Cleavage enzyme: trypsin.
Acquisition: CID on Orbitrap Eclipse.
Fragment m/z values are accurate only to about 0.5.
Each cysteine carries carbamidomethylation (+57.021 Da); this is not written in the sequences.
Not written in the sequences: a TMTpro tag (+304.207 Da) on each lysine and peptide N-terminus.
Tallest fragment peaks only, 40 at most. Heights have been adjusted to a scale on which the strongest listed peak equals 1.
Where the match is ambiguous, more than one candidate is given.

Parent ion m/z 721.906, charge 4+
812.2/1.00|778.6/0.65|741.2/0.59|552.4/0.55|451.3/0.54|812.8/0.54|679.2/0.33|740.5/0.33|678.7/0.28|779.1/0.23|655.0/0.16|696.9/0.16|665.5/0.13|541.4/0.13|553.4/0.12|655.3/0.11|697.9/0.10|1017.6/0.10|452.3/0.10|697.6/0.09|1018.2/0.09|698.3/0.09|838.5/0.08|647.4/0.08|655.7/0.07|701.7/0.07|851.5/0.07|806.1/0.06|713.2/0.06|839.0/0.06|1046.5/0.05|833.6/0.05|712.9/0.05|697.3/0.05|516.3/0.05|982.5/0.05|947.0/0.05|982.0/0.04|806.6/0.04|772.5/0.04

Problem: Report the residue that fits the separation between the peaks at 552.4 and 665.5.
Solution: The observed gap, 113.1, agrees with the residue mass of leucine or isoleucine (L/I), 113.1.

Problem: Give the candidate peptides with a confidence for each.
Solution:
1. KGDATPDVSPVTDAAGELTK, 0.99

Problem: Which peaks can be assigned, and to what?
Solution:
| m/z | ion |
|---|---|
| 451.3 | y1 |
| 452.3 | y1 iso1 |
| 541.4 | b5 2+ |
| 552.4 | y2 |
| 553.4 | y2 iso1 |
| 655.0 | y10 2+ |
| 665.5 | y3 |
| 696.9 | b8 2+ |
| 740.5 | b9 2+ |
| 833.6 | y5-H2O |
| 838.5 | b11 2+ |
| 851.5 | y5 |
| 982.0 | b14 2+ |
| 1017.6 | b15 2+ |

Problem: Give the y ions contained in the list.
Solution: y1, y2, y3, y5 and y10.